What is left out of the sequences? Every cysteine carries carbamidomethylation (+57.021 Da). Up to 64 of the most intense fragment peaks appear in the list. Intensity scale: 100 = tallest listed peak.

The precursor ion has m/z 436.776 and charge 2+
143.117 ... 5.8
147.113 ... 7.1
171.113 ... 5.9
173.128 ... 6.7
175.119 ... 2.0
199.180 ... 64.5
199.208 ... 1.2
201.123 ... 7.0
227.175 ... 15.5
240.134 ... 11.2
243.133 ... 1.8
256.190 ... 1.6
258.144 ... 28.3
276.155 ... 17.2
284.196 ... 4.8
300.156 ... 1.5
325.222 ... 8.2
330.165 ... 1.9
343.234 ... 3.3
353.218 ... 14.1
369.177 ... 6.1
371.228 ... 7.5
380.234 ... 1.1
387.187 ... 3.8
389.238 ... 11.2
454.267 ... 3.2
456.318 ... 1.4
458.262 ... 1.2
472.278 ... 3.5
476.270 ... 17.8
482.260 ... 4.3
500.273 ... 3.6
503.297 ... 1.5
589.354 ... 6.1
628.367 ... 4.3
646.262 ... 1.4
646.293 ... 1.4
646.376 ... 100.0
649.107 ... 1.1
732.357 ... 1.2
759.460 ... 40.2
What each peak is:
147.113	y_1 +K
276.155	y_2 +E
389.238	y_3 +I
476.270	y_4 +S
589.354	y_5 +L
646.376	y_6 +G
759.460	y_7 +L
380.234	y_7(2+)
227.175	b_2 +IL
284.196	b_3 +G
258.144	y_2-18
371.228	y_3-18
458.262	y_4-18
628.367	y_6-18
199.180	a_2
143.117	internal LG-28
171.113	internal LG
173.128	internal LS-28
201.123	internal LS
243.133	internal IE
330.165	internal SIE
Potential peptides:
  ILGLSIEK | 99%
Molecular formula: C40H73N9O12
Cleavages seen: 7 of 7
Protein: nitrite reductase (cytochrome; ammonia-forming) (B9G79_05130, A0A1Z3N6A3)
Position in protein: 433-440
Order taken from the database: none

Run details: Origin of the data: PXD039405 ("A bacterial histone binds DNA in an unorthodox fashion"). The sample: organism: Bdellovibrio bacteriovorus; material: cells; extract: whole cell extract; method: Q Exactive, HCD, 120 min gradient. Digestion was done with trypsin. Spectra were acquired by HCD fragmentation.